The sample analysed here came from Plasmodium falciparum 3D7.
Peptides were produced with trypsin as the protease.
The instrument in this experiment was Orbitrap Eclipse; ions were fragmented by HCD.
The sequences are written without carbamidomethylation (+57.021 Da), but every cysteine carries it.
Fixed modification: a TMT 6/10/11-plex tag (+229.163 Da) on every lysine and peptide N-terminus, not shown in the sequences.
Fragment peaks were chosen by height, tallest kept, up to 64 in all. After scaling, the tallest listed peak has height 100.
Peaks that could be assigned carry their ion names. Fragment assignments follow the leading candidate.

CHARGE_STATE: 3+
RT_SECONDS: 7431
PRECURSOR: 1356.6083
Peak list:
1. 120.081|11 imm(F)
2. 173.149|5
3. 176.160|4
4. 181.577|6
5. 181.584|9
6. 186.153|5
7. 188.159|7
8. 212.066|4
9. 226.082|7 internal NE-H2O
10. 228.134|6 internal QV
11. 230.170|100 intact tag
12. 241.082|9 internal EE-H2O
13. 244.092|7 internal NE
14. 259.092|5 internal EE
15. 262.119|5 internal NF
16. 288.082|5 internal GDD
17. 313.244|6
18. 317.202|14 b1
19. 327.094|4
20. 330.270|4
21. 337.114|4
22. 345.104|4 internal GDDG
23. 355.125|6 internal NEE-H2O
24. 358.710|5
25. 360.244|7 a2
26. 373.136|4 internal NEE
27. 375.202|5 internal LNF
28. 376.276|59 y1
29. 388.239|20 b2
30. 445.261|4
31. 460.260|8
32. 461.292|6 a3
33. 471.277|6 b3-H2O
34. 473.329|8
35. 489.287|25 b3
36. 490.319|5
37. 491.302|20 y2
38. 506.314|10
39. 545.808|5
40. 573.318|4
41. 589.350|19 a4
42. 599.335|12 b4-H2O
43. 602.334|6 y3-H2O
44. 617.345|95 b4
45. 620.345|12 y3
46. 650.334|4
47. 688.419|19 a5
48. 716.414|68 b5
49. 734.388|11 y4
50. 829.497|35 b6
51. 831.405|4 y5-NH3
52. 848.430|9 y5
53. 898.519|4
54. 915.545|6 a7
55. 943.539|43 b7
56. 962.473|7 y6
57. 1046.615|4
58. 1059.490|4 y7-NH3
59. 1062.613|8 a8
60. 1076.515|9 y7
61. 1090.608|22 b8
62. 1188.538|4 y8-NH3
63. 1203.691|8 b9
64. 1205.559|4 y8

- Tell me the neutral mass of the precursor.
  4066.803 Da, the result of (m/z minus 1.00728) times 3.

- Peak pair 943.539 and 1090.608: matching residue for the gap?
  The gap amounts to 147.069; the matching residue is phenylalanine (F) at residue mass 147.068.

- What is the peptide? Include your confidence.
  {"SATQVLNFLVNGDDGGDGNEEEENEENNNNEDK": "99%"}

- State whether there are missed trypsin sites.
  No missed cleavages.

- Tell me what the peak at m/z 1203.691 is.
  At m/z 1203.691: b9, corresponding to the first 9 residues (SATQVLNFL), charge 1+.